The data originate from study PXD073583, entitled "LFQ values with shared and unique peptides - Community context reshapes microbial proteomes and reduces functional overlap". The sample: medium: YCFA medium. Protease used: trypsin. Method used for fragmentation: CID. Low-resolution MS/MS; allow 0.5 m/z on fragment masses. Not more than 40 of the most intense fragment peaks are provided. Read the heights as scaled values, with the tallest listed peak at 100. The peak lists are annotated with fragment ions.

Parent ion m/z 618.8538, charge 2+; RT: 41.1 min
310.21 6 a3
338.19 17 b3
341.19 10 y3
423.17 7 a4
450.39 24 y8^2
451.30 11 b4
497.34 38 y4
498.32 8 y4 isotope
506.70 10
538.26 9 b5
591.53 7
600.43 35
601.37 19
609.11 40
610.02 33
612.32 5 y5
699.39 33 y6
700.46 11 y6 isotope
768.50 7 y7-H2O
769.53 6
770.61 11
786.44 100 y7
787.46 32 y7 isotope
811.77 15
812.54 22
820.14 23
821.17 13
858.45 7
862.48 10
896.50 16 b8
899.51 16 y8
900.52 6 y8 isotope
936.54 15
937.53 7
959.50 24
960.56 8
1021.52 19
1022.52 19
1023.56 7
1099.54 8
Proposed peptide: (pyro)-QIILSSDRPPK (confidence 99%)
Mods: cyclisation to pyroglutamate on the N-terminus; Elemental formula: C55H93N15O17; Theoretical neutral mass: 1235.6874 Da; Error: +4.6 ppm; Share of listed intensity explained: 50%; Bond coverage: 6 of 10; Protein match: Chromosomal replication initiator protein DnaA (dnaA, A0A1M6C5L5); Neutral mass: 1235.693 Da; Order not shown by the fragments: Q1-I3, P9-K11